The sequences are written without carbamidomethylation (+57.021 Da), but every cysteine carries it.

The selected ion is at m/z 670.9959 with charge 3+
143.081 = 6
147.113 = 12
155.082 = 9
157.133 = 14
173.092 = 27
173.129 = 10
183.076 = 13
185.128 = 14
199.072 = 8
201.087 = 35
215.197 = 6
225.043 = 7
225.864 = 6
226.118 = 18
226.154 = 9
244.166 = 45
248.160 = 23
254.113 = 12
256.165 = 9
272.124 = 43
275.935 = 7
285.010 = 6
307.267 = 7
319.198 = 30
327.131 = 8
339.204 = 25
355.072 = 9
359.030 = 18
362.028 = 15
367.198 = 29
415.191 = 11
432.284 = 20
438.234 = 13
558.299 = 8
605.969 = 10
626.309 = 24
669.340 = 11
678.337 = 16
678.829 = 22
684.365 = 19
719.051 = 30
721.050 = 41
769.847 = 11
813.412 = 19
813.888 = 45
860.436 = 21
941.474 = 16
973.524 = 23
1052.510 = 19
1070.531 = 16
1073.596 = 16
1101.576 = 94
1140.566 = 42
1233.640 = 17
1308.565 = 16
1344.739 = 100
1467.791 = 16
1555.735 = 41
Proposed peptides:
1. EAALAAESQAQQEHDIATK: confident
Elemental formula: C83H135N25O33
Theoretical neutral mass: 2009.9654 Da
Error: +0.2 ppm
Share of listed intensity explained: 44%
Bonds covered: 13 of 18
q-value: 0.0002
Source protein: Csh3p (CSH3, A0A1D8PLU5)
Position in protein: 177-195
Measured neutral mass: 2009.966 Da
Order not fixed by the main ion series: E1-A2, A6-E7, S8-Q9, A10-Q11, H14-D15
Fragment annotation:
813.888,y15++
272.124,b3
1140.566,y10
1555.735,y14
201.087,b2
319.198,y3
367.198,b4-H2O
173.092,a2
626.309,y11-NH3++
248.160,y2
432.284,y4
1052.510,b11-H2O
684.365,y6
813.412,y7
678.337,y12++
941.474,y8
157.133,internal-AL-CO
185.128,internal-AL
438.234,b5-H2O
183.076,b2-H2O
254.113,b3-H2O
147.113,y1
256.165,internal-AAL
143.081,internal-AA

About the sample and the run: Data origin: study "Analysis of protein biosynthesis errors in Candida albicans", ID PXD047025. Organism of origin: Candida albicans. The peptides result from digestion with trypsin. MS instrument: Q Exactive.